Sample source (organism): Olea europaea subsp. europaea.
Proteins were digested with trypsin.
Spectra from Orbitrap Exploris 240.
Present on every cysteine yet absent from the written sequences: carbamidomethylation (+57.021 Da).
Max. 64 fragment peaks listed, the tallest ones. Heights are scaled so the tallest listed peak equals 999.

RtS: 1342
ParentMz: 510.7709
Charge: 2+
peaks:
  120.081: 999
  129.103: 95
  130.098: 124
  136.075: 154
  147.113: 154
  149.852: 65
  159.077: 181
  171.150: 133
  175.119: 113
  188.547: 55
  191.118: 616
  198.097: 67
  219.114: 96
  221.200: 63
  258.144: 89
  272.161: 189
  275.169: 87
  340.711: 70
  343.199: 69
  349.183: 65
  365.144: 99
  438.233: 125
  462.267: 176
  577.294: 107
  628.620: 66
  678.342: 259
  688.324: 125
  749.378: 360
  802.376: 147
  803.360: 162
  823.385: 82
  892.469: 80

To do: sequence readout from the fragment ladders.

The precursor appears at m/z 510.7709 with charge 2+; its neutral mass is 1019.527 Da.

y ladder, read from the C-terminal end, beginning with water plus a proton (19.018):
y1 175.119: +156.101 = R
y3 349.183: +174.064 = possibly S + S
y4 462.267: +113.084 = L/I
y5 577.294: +115.027 = D
y6 678.342: +101.048 = T
y7 749.378: +71.036 = A
Gap between the last y ion and the whole peptide (MH+): 271.16 = a gap of unknown composition

b series, reading in from the N-terminus, initial value a proton (1.007):
b2 159.077: +158.070 = a gap (could be A + S, or G + T, in either order)
b3 272.161: +113.084 = L/I
b4 343.199: +71.038 = A

These steps get as far as <158.070>LATDL<174.064>R, leaving the gaps open. Each L may be isoleucine.

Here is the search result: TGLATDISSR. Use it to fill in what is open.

158.070: TG, 158.069 by calculation
174.064: SS, 174.064 by calculation
Calculated mass 1019.525 Da; observed 1019.527 Da.

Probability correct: 99%
Identified fragments:
- 159.077: b(2)
- 175.119: y(1)
- 272.161: b(3)
- 343.199: b(4)
- 349.183: y(3)
- 462.267: y(4)
- 577.294: y(5)
- 678.342: y(6)
- 749.378: y(7)